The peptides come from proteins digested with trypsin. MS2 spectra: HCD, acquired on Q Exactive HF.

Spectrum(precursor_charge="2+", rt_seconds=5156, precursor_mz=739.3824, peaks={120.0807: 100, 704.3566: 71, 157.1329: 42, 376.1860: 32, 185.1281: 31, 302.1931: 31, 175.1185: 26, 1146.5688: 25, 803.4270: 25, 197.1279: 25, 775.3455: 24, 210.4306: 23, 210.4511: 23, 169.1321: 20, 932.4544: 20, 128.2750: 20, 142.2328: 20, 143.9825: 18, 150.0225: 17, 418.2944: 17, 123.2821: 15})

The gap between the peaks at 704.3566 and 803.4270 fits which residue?
The observed gap, 99.0704, agrees with the residue mass of valine (V), 99.0684.

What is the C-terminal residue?
Arginine, i.e. R.

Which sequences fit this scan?
AIFDVEVLEASER
Confidence: confident, 99%

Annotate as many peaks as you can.
120.0807 (immonium F); 704.3566 (y6); 157.1329 (a2); 376.1860 (internal-IFD); 185.1281 (b2); 175.1185 (y1); 1146.5688 (y10); 803.4270 (y7); 932.4544 (y8)

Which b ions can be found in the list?
b2.